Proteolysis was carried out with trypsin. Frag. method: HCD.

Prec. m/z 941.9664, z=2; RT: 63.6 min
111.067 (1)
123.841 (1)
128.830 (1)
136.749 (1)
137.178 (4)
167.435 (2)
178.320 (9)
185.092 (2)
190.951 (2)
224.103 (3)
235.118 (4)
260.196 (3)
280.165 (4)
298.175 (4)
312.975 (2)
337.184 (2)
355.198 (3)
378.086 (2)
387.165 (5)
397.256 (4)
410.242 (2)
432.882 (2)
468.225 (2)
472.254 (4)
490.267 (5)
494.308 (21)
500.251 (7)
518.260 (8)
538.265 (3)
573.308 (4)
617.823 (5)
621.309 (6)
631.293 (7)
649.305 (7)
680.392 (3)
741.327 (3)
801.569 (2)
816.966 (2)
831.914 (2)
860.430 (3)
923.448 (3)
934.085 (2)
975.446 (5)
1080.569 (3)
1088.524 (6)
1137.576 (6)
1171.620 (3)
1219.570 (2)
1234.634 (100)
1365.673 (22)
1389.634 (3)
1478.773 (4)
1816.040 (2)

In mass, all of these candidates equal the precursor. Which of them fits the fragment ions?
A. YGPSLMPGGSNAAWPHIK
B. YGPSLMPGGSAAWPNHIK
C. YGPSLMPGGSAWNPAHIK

A
Matched b and y ions by option: 15 for A, 12 for B and 12 for C.

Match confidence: 0.99
Peak assignments: 185.092 int. PS, 235.118 int. PH, 260.196 y2, 280.165 int. PSL-18, 298.175 int. PSL, 355.198 int. GPSL, 387.165 b4-18, 397.256 y3, 490.267 a5, 494.308 y4, 500.251 b5-18, 518.260 b5, 617.823 y12^2, 621.309 a6, 631.293 b6-18, 649.305 b6, 680.392 y5, 831.914 y16^2, 860.430 y17^2, 1080.569 y10, 1137.576 y11, 1234.634 y12, 1365.673 y13, 1389.634 b14, 1478.773 y14